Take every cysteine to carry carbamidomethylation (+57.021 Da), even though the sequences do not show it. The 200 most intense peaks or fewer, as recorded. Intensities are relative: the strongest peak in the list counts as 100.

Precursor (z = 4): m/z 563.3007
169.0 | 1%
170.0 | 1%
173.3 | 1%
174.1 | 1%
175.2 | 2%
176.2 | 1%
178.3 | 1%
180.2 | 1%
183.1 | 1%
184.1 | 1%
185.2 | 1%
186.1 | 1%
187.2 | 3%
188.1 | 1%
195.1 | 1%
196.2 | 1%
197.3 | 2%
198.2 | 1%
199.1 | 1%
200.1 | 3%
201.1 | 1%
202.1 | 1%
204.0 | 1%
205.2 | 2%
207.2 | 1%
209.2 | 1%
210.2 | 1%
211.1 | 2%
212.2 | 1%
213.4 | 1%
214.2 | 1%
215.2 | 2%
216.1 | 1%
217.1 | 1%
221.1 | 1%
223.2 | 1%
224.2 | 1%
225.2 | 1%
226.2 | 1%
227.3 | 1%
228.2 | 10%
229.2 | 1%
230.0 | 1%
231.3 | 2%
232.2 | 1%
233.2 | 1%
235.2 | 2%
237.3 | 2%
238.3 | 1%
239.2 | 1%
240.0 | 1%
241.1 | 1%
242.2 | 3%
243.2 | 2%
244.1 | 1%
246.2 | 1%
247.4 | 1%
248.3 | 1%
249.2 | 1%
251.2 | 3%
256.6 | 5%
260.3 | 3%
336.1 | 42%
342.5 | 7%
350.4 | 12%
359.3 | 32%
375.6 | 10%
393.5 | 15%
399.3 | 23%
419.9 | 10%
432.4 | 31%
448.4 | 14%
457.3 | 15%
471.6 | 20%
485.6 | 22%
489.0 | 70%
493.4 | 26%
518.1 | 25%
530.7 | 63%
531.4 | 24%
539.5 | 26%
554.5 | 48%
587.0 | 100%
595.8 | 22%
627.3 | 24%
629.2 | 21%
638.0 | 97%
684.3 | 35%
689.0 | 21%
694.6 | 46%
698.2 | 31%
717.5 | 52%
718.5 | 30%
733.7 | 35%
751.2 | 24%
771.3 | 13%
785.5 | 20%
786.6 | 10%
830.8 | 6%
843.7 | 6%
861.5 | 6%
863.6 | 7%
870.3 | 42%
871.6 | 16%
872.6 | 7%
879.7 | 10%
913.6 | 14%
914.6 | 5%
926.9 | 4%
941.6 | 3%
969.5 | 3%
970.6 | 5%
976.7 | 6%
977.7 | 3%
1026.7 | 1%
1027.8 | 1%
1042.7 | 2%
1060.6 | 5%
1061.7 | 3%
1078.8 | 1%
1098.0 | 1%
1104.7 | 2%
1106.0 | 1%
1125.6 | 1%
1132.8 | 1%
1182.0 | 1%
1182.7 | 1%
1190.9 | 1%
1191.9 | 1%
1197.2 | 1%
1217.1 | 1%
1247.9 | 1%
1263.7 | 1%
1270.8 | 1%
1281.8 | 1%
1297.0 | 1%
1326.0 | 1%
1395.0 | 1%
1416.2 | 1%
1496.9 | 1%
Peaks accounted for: 399.3 (y3 +SHR), 200.1 (y3^2+), 256.6 (y4^2+ +L), 627.3 (y5 +D), 684.3 (y6 +G), 785.5 (y7 +T), 393.5 (y7^2+), 913.6 (y9 +GA), 530.7 (y10^2+ +F), 638.0 (y12^2+ +TI), 694.6 (y13^2+ +I), 751.2 (y14^2+ +L), 830.8 (y15^2+ +C), 554.5 (y15^3+), 879.7 (y16^2+ +P), 493.4 (b4), 375.6 (b6^2+ +PC), 863.6 (b7 +L), 432.4 (b7^2+), 976.7 (b8 +I), 489.0 (b8^2+), 539.5 (b9^2+ +T), 595.8 (b10^2+ +I), 698.2 (b12^2+ +FG), 733.7 (b13^2+ +A), 870.3 (b16^2+ +TGD), 689.0 (b12-H2O^2+), 215.2 (a2), 457.3 (y9^2+ or y13-H2O^3+), 629.2 (y12-H2O^2+ or y12-NH3^2+), 786.6 (y7 isotope), 914.6 (y9 isotope), 977.7 (b8 isotope)
Top candidate: NKHIPCLITIFGATGDLSHR 99%
PTMs: only the fixed ones; Chemical formula: C99H160N30O28S; Calculated monoisotopic mass: 2249.1739 Da; Mass error: -0.1 ppm; Share of listed intensity explained: 60%; Cleavages seen: 14 of 19; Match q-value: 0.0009; Protein match: Glucose-6-phosphate 1-dehydrogenase (zwf, A0A0H3KGM7); Protein positions: 5-24; Observed mass: 2249.174 Da

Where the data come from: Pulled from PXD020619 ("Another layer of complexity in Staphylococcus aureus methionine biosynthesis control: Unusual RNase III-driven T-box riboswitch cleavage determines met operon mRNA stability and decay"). Species sampled: Staphylococcus aureus subsp. aureus str. Newman. Proteins were digested with trypsin. MS2 resolution: low (0.5 m/z tolerance).